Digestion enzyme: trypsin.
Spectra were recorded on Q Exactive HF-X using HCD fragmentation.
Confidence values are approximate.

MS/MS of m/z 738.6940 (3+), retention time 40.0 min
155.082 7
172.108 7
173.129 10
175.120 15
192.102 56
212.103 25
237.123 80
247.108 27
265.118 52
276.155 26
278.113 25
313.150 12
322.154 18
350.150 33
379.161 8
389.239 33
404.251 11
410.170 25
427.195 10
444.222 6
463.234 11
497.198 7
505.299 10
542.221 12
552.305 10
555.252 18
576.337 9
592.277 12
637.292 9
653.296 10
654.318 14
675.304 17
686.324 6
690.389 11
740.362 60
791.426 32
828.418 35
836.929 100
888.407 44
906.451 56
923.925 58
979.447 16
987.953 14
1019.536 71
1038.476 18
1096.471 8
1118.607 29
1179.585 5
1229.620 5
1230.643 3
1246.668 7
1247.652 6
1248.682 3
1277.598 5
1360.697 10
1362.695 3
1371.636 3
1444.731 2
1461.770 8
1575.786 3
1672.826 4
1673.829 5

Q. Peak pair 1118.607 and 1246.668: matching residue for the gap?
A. The gap is 128.061, which matches glutamine (Q), residue mass 128.059.

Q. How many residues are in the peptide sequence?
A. It has 19 residues.

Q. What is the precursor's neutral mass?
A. 2213.060 Da, i.e. (m/z − 1.00728) × 3.

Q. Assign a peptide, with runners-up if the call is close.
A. YTYNPNTNQVIDTNATKEK
Assignment confidence: secure
Lower-ranked matches: none in contention

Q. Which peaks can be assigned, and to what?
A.
212.10	NP internal
237.12	a2
247.11	b2-H2O
265.12	b2
276.16	y2
278.11	YN internal
313.15	PNT internal
379.16	TYN internal
404.25	y3
410.17	b3-H2O
427.20	NPNT internal
505.30	y4
542.22	b4
555.25	PNTNQ internal
576.34	y5
654.32	PNTNQV internal
791.43	y7
828.42	y15-NH3 2+
836.93	y15 2+
906.45	y8
1019.54	y9
1096.47	b9
1118.61	y10
1246.67	y11
1360.70	y12
1444.73	y13-NH3
1461.77	y13
1575.79	y14

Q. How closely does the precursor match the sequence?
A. Error +0.1 ppm vs. calculated m/z 738.6940.

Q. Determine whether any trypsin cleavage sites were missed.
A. 1 altogether: after K17.

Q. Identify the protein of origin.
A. Retroelement silencing factor 1 (Resf1, Q5DTW7), residues 368 to 386.